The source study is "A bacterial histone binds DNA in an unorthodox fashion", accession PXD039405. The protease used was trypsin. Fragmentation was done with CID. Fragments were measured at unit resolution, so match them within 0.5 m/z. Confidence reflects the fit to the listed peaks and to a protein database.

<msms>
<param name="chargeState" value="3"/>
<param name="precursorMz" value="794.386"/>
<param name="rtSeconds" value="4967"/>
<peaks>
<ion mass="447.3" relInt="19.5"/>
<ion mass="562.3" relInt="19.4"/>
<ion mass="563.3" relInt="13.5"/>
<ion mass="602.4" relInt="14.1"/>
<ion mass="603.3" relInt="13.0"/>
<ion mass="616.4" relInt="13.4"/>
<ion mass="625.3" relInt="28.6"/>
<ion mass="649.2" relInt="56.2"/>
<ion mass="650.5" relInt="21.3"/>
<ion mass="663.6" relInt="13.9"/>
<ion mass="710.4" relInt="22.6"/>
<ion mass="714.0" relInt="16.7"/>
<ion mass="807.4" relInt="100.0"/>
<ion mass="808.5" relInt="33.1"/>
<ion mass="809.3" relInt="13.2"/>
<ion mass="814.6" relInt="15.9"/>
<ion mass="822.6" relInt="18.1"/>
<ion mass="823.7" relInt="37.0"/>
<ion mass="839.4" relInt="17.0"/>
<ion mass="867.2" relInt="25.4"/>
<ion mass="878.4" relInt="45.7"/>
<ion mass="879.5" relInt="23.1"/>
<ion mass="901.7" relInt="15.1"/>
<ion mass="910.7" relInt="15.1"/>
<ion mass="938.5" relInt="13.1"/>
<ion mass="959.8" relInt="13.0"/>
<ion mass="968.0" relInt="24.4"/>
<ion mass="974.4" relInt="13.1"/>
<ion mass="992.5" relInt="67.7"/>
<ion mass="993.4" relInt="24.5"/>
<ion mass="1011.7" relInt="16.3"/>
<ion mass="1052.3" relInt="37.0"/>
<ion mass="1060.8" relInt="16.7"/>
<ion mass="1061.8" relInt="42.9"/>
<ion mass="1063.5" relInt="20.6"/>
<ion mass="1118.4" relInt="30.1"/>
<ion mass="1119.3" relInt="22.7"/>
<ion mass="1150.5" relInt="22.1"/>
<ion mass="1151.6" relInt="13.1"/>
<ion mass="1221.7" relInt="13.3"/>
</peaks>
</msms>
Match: LHGVFAITSSM[Oxidation]ASANAASSDSVNK (almost certain)
Molecular formula: C99H161N29O37S
Matched intensity: 80%
Bonds covered: 15 of 23
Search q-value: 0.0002
Observed mass: 2380.136 Da
What each peak is:
y_4	447.3
y_5	562.3
y_13-H2O(2+)	602.4
b_12(2+)	616.4
b_6	625.3
y_6	649.2
a_7	710.4
y_8	807.4
y_8 isotope	808.5
b_17-H2O(2+)	814.6
y_17(2+)	822.6
b_17(2+)	823.7
b_8	839.4
b_18(2+)	867.2
y_9	878.4
y_9 isotope	879.5
b_19-H2O(2+)	901.7
b_19(2+)	910.7
b_20(2+)	968.0
y_10-H2O	974.4
y_10	992.5
y_10 isotope	993.4
b_21(2+)	1011.7
b_22-H2O(2+)	1052.3
y_11	1063.5
b_23(2+)	1118.4
y_12	1150.5
y_12 isotope	1151.6
y_13	1221.7